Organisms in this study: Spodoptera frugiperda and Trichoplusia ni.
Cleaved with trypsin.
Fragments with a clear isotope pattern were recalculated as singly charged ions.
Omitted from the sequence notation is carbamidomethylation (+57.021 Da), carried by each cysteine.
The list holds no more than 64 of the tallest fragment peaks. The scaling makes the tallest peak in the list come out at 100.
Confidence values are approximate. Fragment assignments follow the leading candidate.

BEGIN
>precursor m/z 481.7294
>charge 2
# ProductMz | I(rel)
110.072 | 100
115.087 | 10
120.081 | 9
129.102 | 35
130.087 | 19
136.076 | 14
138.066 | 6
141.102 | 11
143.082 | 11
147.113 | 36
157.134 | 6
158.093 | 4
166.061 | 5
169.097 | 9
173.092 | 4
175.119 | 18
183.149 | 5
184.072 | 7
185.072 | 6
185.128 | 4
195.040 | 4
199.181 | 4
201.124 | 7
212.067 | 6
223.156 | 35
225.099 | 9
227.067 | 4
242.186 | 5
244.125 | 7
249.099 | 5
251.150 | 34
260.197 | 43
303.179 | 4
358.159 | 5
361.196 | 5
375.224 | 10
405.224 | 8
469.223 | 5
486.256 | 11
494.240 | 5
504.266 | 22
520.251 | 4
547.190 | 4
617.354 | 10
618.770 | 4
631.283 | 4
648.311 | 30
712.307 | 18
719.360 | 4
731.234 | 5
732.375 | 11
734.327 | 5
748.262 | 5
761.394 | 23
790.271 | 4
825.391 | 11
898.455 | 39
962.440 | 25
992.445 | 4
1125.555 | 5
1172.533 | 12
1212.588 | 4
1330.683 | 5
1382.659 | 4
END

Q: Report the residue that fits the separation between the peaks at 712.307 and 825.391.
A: The residue matching the gap of 113.084 is leucine or isoleucine (L/I), residue mass 113.084.

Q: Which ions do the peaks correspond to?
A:
y1: 175.119
y3: 469.223
y5: 712.307
y6: 825.391
b2: 251.150
b4: 494.240
y1-NH3: 158.093
y3-CH4SO: 405.224
y4-CH4SO: 520.251
y5-CH4SO: 648.311
y6-CH4SO: 761.394
b3-H2O: 361.196
a2: 223.156
imm. H: 110.072
imm. F: 120.081

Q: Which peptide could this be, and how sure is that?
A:
- HLQDM(+15.99)FR (0.95)

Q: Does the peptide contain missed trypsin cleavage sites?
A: It has none.